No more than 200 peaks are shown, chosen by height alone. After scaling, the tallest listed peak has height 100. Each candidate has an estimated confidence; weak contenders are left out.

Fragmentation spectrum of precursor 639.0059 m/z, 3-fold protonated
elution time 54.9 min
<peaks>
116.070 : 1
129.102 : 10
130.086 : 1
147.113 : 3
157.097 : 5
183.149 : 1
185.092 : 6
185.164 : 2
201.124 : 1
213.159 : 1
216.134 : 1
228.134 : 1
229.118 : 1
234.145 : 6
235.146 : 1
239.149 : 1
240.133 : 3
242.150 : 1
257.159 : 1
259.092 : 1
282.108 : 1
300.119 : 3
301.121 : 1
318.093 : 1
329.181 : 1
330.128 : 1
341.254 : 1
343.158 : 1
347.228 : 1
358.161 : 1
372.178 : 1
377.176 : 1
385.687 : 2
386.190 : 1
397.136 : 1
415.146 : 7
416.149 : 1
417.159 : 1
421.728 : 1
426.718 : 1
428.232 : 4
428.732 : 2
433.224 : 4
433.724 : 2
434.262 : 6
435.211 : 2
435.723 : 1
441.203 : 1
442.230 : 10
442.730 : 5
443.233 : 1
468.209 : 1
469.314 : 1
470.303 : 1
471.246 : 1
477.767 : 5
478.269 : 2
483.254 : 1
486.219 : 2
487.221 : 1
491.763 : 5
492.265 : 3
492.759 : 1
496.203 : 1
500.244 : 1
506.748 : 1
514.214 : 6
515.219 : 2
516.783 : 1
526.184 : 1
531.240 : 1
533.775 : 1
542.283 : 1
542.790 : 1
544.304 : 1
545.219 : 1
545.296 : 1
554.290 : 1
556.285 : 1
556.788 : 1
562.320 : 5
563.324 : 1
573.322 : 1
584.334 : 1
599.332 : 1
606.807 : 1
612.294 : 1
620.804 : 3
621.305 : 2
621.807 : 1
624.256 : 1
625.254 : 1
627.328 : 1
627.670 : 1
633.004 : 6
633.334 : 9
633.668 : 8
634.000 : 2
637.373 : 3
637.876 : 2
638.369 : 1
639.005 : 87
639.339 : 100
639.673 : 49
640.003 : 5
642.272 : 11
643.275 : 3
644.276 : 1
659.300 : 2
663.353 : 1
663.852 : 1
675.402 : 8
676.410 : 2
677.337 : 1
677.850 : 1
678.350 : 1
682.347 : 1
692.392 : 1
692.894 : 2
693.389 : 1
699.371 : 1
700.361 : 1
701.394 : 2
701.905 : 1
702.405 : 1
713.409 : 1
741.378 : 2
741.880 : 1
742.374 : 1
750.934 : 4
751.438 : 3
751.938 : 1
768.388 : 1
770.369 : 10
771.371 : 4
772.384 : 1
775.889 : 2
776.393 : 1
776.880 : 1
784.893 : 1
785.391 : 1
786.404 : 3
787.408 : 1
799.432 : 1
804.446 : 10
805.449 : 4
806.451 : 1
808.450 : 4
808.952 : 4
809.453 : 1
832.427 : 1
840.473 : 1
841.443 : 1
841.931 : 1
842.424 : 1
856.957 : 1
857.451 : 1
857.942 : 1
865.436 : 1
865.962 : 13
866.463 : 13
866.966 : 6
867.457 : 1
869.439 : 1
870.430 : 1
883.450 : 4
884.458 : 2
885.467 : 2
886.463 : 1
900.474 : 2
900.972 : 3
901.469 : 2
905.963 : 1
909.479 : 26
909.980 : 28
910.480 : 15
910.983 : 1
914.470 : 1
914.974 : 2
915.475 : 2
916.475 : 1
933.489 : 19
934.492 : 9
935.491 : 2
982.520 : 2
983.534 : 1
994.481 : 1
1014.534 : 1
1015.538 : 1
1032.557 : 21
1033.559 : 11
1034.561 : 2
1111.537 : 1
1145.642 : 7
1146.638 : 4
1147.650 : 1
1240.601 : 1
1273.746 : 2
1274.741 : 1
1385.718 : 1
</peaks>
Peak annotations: 639.339 precursor+++ M+1, 639.005 precursor+++, 639.673 precursor+++ M+2, 909.980 y16++ M+1, 909.479 y16++, 1032.557 y9+, 933.489 y8+, 910.480 y16++ M+2, 865.962 y15++, 866.463 y15++ M+1, 642.272 b6+, 1033.559 y9+ M+1, 442.230 b8++, 129.102 y1-H2O+, 804.446 y7+, 770.369 b7+, 633.334 precursor-NH3+++, 934.492 y8+ M+1, 633.668 precursor-NH3+++ M+1, 675.402 y6+, 415.146 b4+, 1145.642 y10+, 514.214 b5+, 185.092 b2+, 234.145 y2+, 866.966 y15++ M+2, 633.004 precursor-H2O+++, 434.262 y4+, 157.097 a2+, 562.320 y5+, 442.730 b8++ M+1, 640.003 precursor+++ M+3, 491.763 b9++, 808.450 y14++, 808.952 y14++ M+1, 433.224 b8-H2O++, 805.449 y7+ M+1, 1146.638 y10+ M+1, 883.450 b8+, 750.934 y13++, 771.371 b7+ M+1, 900.972 y16-NH3++, 620.804 b11++, 643.275 b6+ M+1, 751.438 y13++ M+1, 300.119 b3+, 637.373 y11++, 492.265 b9++ M+1, 147.113 y1+, 915.475 y8-H2O+, 676.410 y6+ M+1, 900.474 y16-H2O++, 486.219 a5+, 1034.561 y9+ M+2, 692.894 y12-NH3++, 185.164 IV-CO internal, 634.000 precursor-NH3+++ M+2, 775.889 b14-H2O++, 385.687 b7++, 701.394 y12++, 637.876 y11++ M+1, 433.724 b8-H2O++ M+1, 1273.746 y11+, 901.469 y16-NH3++ M+1, 515.219 b5+ M+1, 741.378 b13++, 884.458 b8+ M+1, 935.491 y8+ M+2, 621.305 b11++ M+1, 982.520 b9+, 885.467 b8+ M+2, 785.391 b14++ M+1, 809.453 y14++ M+2, 741.880 b13++ M+1, 347.228 y3+, 624.256 b6-H2O+, 229.118 VE internal, 257.159 QK internal, 776.393 b14-H2O++ M+1, 318.093 SDD internal, 516.783 y9++, 556.788 b10++ M+1, 216.134 y2-H2O+, 213.159 IV internal, 563.324 y5+ M+1, 916.475 y8-H2O+ M+1, 417.159 SDDV internal, 865.436 b8-H2O+, 857.451 y15-NH3++, 556.285 b10++, 416.149 b4+ M+1, 1274.741 y11+ M+1, 910.983 y16++ M+3, 545.296 y5-NH3+, 341.254 KIV internal, 397.136 b4-H2O+, 692.392 y12-H2O++, 228.134 VQ internal, 751.938 y13++ M+2, 496.203 b5-H2O+, 1240.601 b11+, 1147.650 y10+ M+2, 377.176 b7-NH3++, 282.108 b3-H2O+, 330.128 DDV internal, 625.254 b6-H2O+ M+1, 469.314 VQKI internal, 386.190 b7++ M+1, 784.893 b14++, 487.221 a5+ M+1, 544.304 y5-H2O+, 443.233 b8++ M+2, 358.161 VEE internal, 1015.538 y9-NH3+, 471.246 IVEE internal, 806.451 y7+ M+2, 259.092 EE internal, 235.146 y2+ M+1, 130.086 y1-NH3+, 612.294 b11-NH3++, 201.124 SL internal, 329.181 LQS internal, 573.322 y10++, 644.276 b6+ M+2, 372.178 EEL internal, 856.957 y15-H2O++, 621.807 b11++ M+2, 841.443 b15++, 301.121 b3+ M+1, 242.150 LQ internal, 886.463 b8+ M+3, 483.254 b9-NH3++, 742.374 a7+, 832.427 b15-H2O++
First choice: PSDDVQKIVEELQSLSK (99%)
Precursor error: +0.7 ppm
Share of listed intensity explained: 91%
Measured neutral mass: 1913.996 Da
Residues the ladder does not order: none

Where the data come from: Experimental condition: run type: standard. Fragmentation was done with HCD. The sample consists of synthetic peptides.